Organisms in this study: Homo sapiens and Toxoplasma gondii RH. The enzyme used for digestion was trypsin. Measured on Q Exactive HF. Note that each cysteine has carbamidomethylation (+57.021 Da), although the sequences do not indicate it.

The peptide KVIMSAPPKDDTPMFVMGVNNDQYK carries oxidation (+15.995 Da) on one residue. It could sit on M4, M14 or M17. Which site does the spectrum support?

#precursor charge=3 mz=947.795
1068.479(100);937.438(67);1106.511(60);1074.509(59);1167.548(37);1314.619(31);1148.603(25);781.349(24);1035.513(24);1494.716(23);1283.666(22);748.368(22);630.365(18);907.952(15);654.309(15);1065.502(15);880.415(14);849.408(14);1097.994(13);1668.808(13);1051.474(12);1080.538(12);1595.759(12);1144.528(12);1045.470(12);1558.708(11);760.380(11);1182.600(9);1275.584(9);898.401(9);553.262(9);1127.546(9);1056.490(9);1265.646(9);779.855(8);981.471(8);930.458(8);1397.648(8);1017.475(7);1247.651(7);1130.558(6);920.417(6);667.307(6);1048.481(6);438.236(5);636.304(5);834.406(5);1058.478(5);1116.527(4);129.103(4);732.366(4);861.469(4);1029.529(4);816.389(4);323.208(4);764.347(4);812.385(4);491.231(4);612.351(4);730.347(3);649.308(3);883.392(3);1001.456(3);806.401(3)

The site is M14, and the peptide is written KVIMSAPPKDDTPM(ox)FVMGVNNDQYK. Looking at y9 at 1068.479, y10 at 1167.548 and y11 at 1314.619, the match is with M14, not with M17. M14, not M4, is consistent with b6 at 630.365, y19²⁺ at 1106.511 and b12 at 1283.666.

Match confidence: 0.99
Ion assignments: y3 +QYK (438.236), y4 +D (553.262), y5 +N (667.307), y6 +N (781.349), y7 +V (880.415), y8 +G (937.438), y9 +M (1068.479), y10 +V (1167.548), y11 +F (1314.619), y13 +PM(ox) (1558.708), y13²⁺ (779.855), y19²⁺ (1106.511), b6 (630.365), b12 (1283.666), b18²⁺ (981.471), y1-H2O (129.103), y8-NH3 (920.417), y12-CH4SO (1397.648), y13-CH4SO (1494.716), y14-CH4SO (1595.759), y19-CH4SO²⁺ (1074.509), y19-NH3²⁺ (1097.994), b6-H2O (612.351), b12-H2O (1265.646), internal PPK (323.208), internal PM(ox)FV (491.231), internal PPKDDT (654.309)